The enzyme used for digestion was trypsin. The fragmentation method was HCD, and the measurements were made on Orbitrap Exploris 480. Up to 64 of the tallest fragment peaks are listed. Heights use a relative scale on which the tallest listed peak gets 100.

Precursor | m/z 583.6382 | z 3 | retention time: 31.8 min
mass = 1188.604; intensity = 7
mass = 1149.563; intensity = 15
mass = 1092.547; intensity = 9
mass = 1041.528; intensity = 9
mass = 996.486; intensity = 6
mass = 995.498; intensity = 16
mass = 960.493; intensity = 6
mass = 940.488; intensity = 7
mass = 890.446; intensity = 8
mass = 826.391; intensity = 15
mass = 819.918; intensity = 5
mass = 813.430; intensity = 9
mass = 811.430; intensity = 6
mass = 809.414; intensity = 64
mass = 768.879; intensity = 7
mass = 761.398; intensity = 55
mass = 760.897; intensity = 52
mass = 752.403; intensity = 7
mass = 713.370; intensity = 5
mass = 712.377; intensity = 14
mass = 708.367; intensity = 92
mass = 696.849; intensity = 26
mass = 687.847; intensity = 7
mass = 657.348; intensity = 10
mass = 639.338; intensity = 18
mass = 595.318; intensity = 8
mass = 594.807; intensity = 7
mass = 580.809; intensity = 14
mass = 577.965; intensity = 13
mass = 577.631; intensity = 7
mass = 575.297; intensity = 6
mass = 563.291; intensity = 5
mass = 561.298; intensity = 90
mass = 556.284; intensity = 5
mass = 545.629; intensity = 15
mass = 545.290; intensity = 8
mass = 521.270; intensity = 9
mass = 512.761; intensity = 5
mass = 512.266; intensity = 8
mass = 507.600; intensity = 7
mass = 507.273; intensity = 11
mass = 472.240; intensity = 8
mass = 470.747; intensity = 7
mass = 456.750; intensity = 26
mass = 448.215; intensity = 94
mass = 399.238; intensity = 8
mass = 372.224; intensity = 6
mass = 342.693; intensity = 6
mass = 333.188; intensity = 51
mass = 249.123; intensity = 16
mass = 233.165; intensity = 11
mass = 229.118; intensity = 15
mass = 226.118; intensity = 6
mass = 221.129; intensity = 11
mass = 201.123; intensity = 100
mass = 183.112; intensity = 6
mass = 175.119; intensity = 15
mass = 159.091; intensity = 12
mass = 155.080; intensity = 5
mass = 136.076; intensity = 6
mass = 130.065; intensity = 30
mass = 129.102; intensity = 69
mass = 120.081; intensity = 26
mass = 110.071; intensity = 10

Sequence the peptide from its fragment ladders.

The 3+ precursor at m/z 583.6382 corresponds to a neutral mass of 1747.893 Da.

Start at 19.018 (water plus a proton) and follow the y series from the C-terminus:
y1 175.119: +156.101 = R
y3 333.188: +158.069 = a gap consistent with A + S, or G + T
y4 448.215: +115.027 = D
y5 561.298: +113.083 = L/I
y6 708.367: +147.069 = F
y7 809.414: +101.047 = T
y8 995.498: +186.084 = W
y9 1092.547: +97.049 = P
y10 1149.563: +57.016 = G
Spacing between the final y ion and MH+: 599.34 = a gap that this step does not resolve

Take a proton (1.007) as the start and read the b series from the N-terminus:
b2 229.118: +228.111 = a gap consistent with D + L/I, or E + V, or M + P
b4 472.240: +243.122 = a gap consistent with D + K, or R + S
b ion 940.488: +468.248 = a gap that this step does not resolve
b ion 1041.528: +101.040 = T
b ion 1188.604: +147.076 = F

Joining the ladders at b 472.240 and y 1149.563: 128.10 = K

That gives [228.111][243.122]KGPWTFLD[158.069]R; these steps do not settle the rest. Read L as L or I.

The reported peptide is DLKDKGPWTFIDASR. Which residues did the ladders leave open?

- DL: calculated 228.111, observed 228.111
- KD: calculated 243.122, observed 243.122
- AS: calculated 158.069, observed 158.069
The peptide's calculated mass is 1747.889 Da.

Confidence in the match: 99%
Peak labels:
imm(F)	120.081
internal GP	155.080
imm(W)	159.091
y1	175.119
a2	201.123
internal TF-28	221.129
b2	229.118
internal TF	249.123
y3	333.188
internal KDK	372.224
y4	448.215
b8^2	470.747
b4	472.240
y13^3	507.600
b9-18^2	512.266
b9-17^2	512.761
b9^2	521.270
y14^3	545.290
y14^3 M+1	545.629
y5	561.298
precursor-18^3	577.631
precursor-17^3	577.965
b10^2	594.807
y11^2	639.338
y12-18^2	687.847
y12^2	696.849
y6	708.367
y13^2	760.897
y13^2 M+1	761.398
y7	809.414
b8	940.488
y8	995.498
b9	1041.528
y9	1092.547
y10	1149.563
b10	1188.604